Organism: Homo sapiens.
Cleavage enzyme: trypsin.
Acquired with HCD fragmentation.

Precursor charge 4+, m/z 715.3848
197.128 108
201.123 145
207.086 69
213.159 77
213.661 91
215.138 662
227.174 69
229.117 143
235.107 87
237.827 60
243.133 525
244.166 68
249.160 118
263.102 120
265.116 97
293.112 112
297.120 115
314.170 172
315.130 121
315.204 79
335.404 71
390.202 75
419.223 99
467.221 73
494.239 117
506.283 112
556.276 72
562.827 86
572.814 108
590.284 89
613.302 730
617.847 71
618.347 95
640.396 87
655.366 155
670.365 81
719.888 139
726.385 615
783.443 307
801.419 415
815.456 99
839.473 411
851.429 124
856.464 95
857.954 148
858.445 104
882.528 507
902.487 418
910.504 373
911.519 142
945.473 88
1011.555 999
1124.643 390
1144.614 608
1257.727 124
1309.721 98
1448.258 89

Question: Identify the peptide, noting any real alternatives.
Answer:
1. IEALKDLVFDIYEGQITAILGHSGAGK - very high

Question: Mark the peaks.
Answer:
- 1011.555: y11
- 613.302: y7
- 215.138: a2
- 726.385: y8
- 1144.614: b10
- 243.133: b2
- 882.528: b8
- 801.419: y16++
- 839.473: y9
- 1124.643: y12
- 910.504: y10
- 314.170: b3
- 655.366: y14++
- 857.954: y17++
- 201.123: int DL-CO
- 229.117: int DL
- 719.888: y15++
- 1257.727: b11
- 315.130: int EGQ
- 263.102: int FD
- 297.120: int EGQ-H2O
- 293.112: int YE
- 506.283: y11++
- 572.814: b10++
- 419.223: y5
- 1309.721: y14
- 265.116: int YE-CO
- 618.347: y13-NH3++
- 235.107: int FD-CO
- 562.827: y12++
- 670.365: b6
- 213.159: int LV
- 556.276: y6
- 617.847: y13-H2O++
- 227.174: int IL